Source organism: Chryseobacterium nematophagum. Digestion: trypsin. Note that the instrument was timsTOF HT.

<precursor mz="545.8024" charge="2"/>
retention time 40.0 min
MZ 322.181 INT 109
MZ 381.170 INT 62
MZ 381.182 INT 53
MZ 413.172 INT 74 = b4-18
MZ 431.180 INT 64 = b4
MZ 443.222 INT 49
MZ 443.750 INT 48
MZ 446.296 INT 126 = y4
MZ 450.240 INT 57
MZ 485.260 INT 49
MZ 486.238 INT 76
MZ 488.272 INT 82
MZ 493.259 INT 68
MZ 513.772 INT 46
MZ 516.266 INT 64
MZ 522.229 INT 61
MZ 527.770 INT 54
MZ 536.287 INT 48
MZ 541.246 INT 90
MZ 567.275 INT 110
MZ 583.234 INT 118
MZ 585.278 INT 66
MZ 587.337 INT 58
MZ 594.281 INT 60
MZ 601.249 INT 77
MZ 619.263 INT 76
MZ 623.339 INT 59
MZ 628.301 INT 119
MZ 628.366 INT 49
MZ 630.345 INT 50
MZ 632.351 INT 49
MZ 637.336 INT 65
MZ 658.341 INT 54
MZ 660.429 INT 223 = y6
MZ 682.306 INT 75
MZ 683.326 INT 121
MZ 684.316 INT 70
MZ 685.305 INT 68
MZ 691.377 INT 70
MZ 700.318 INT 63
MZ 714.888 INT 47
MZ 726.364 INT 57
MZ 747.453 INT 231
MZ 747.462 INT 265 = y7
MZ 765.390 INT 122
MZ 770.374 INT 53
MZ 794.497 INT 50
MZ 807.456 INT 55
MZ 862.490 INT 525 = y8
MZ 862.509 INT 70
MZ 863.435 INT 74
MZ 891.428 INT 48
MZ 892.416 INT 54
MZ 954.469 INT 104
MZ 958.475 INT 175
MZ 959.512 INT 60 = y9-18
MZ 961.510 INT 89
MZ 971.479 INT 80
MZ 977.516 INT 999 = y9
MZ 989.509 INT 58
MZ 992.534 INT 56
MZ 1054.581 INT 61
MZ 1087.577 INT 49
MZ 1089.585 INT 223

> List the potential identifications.
IDDSITSVLK 99%

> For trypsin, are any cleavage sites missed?
No site was missed.